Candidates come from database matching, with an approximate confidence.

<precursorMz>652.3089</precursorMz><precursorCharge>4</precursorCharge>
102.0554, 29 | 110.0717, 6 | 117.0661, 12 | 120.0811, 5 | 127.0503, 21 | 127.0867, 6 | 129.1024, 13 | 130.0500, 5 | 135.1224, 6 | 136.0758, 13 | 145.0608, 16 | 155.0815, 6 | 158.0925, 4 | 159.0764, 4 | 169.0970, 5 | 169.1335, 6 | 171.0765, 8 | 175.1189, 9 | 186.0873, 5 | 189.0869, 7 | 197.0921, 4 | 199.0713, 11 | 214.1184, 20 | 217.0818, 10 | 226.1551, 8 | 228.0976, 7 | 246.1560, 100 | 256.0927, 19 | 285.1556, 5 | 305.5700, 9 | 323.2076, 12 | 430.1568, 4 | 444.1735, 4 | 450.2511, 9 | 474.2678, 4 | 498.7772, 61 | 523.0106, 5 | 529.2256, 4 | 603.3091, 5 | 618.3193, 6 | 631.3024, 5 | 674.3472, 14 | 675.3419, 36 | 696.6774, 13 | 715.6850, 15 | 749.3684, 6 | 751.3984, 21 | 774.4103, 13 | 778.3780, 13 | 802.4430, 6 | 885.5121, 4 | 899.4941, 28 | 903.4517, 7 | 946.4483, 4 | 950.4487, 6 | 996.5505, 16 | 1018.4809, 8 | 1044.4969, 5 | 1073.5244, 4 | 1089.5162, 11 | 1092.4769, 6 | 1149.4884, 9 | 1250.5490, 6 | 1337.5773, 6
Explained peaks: 175.1189 y1 +R | 246.1560 y2 +A | 474.2678 y4 +LD | 603.3091 y5 +E | 674.3472 y6 +A | 802.4430 y7 +K | 899.4941 y8 +P | 450.2511 y8(2+) | 996.5505 y9 +P | 498.7772 y9(2+) | 946.4483 y16(2+) | 631.3024 y16(3+) | 696.6774 y18(3+) +PV | 715.6850 y19(3+) +G | 749.3684 y20(3+) +T | 778.3780 y21(3+) +S | 145.0608 b2 +GS | 158.0925 y1-NH3 | 127.0503 b2-H2O | 256.0927 b3-H2O | 444.1735 b5-H2O | 117.0661 a2 | 127.0867 int GP-CO | 155.0815 int GP | 159.0764 int TG | 169.0970 int AP | 171.0765 int ST-H2O | 189.0869 int ST | 199.0713 int SE-H2O | 217.0818 int SE | 226.1551 int PK | 323.2076 int PPK | 102.0554 imm(E) | 136.0758 imm(Y)
Plausible peptides:
  GSESTGPVTC(cam)RDEYAPPKAELDAR	confident
Calculated monoisotopic mass: 2605.2078 Da
Error: -0.5 ppm
Bonds covered: 14 of 23
Source protein: Titin (Ttn, A2ASS6)
Protein's organism: Mus musculus
Observed mass: 2605.206 Da

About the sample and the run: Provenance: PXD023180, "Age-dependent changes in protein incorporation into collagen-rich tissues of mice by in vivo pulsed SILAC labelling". Taxon: Mus musculus. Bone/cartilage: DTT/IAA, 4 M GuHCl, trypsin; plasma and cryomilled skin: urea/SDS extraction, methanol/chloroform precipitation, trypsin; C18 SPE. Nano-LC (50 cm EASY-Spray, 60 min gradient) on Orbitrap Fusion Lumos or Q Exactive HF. Conditions of this sample: treatment: pulsed SILAC heavy lysine diet. Digestion of the proteins employed trypsin. Which fragmentation method? HCD.